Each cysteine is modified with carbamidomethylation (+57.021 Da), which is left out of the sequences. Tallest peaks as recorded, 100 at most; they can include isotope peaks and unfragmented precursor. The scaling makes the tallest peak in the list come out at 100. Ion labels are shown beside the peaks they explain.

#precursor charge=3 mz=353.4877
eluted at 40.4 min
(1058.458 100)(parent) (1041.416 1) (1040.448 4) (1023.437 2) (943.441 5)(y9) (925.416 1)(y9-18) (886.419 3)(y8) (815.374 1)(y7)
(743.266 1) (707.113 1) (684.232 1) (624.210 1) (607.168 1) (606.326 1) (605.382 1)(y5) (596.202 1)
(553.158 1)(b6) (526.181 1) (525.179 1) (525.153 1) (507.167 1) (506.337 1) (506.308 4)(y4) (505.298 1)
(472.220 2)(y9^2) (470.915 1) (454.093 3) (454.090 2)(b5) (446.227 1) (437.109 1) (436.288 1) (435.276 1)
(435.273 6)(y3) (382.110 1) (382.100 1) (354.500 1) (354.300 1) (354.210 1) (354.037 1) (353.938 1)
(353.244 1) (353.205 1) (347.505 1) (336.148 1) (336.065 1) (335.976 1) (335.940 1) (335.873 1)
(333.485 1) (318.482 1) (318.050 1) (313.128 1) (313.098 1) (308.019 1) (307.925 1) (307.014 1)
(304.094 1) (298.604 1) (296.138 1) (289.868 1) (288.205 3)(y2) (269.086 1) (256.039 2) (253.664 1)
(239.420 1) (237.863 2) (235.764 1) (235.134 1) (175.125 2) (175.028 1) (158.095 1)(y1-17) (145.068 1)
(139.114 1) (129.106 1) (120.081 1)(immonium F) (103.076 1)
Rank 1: DGAGDVAFIR plus a calcium ion in place of two protons (+37.947 Da), site not determined
Certainty: high
Precursor neutral mass: 1057.441 Da

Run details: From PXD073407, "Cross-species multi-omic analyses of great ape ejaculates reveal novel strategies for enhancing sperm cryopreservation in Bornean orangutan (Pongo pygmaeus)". Species listed for the study: Pan troglodytes and Pongo pygmaeus. Sample conditions: material: seminal plasma. Proteolysis was carried out with trypsin. Source instrument: Orbitrap Fusion.